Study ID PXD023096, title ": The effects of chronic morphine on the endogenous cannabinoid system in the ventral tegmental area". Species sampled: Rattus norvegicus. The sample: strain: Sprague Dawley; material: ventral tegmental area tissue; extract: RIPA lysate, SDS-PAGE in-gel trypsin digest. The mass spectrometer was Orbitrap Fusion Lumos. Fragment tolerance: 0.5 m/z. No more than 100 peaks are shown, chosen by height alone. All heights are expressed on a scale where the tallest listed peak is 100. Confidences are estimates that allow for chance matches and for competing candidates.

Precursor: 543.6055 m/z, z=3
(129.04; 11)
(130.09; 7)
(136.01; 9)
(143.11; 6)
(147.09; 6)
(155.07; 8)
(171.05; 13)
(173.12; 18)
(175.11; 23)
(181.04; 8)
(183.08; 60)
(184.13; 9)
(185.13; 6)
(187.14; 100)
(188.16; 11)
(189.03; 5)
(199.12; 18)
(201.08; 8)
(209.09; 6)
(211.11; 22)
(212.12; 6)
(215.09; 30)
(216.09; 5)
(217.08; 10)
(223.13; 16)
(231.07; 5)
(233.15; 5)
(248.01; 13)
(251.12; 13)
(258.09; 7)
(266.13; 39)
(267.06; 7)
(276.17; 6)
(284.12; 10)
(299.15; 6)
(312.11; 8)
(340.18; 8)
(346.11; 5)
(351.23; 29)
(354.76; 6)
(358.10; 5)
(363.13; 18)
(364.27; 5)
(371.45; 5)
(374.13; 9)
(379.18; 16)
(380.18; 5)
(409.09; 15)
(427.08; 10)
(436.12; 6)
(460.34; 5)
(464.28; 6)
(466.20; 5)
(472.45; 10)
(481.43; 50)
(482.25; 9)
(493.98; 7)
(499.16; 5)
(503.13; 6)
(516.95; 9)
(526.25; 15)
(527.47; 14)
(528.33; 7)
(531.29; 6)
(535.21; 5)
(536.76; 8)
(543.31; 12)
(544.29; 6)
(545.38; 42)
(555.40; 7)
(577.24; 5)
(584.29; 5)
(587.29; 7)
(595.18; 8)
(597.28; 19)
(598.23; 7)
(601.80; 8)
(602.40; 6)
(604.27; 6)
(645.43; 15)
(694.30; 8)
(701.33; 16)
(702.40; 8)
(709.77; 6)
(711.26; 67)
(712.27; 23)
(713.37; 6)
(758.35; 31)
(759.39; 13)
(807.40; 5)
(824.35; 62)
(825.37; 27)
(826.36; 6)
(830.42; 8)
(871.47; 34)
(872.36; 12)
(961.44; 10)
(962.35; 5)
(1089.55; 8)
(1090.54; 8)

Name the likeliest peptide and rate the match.
[Dehydrated]-EVESIGAHLNAYSTR
Estimated probability: 0.99

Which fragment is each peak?
175.11  y1
276.17  y2
363.13  y3
526.25  y4
711.26  y6
824.35  y7
961.44  y8
481.43  y8++
1089.55  y10
601.80  y11++
645.43  y12++
709.77  y13++
211.11  b2
340.18  b3
427.08  b4
258.09  y2-H2O
694.30  y6-NH3
807.40  y7-NH3
409.09  b4-H2O
183.08  a2
312.11  a3
516.95  y9++ or b10++
597.28  y5 or b6
136.01  Y immonium
364.27  y3 isotope
712.27  y6 isotope
825.37  y7 isotope
962.35  y8 isotope